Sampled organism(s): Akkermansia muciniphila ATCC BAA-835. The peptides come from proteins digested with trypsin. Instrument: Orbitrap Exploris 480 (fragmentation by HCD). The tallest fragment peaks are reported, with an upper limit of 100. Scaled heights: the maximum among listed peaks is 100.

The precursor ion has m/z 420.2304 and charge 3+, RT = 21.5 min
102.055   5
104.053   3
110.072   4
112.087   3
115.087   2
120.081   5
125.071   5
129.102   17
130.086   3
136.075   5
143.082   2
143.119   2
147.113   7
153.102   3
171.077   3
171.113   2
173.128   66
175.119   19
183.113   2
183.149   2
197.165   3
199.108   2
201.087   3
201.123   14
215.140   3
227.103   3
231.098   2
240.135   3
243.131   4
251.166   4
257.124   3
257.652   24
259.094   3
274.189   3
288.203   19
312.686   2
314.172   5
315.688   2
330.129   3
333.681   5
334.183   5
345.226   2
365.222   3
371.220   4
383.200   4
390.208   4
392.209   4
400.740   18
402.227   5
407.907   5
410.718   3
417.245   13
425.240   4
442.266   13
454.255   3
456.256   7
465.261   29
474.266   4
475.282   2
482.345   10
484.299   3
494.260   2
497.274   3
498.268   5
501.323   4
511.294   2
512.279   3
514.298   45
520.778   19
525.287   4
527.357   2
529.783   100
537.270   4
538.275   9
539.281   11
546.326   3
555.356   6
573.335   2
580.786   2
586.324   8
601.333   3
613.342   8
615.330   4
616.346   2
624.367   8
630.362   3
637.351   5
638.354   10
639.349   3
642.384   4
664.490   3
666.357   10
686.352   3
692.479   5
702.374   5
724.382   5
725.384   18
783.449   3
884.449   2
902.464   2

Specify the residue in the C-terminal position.
R, that is, arginine.

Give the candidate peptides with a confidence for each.
* SLEEAVELGRR, 0.99

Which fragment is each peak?
E immonium (102.055), R-NH3 immonium (112.087), internal-AV-CO (143.119), internal-AV (171.113), a2 (173.128), y1 (175.119), b2-H2O (183.113), internal-EA (201.087), b2 (201.123), internal-LE-CO (215.140), internal-EE-CO (231.098), internal-LE (243.131), y4 2+ (251.166), internal-EE (259.094), y5 2+ (315.688), internal-EEA (330.129), y6 2+ (365.222), y7 2+ (400.740), y8-H2O 2+ (456.256), y8 2+ (465.261), y4-NH3 (484.299), y4 (501.323), y9-H2O 2+ (520.778), y9 2+ (529.783), y10 2+ (586.324), y5-NH3 (613.342), y5 (630.362), y7-NH3 (783.449)
Another precursor seems to contribute: KLEALSTPELR, 3+, precursor 419.58. Ions: y2 (288.203), y3 (417.245), b4 (442.266), y4 (514.298), b6 (642.384), y6 (702.374)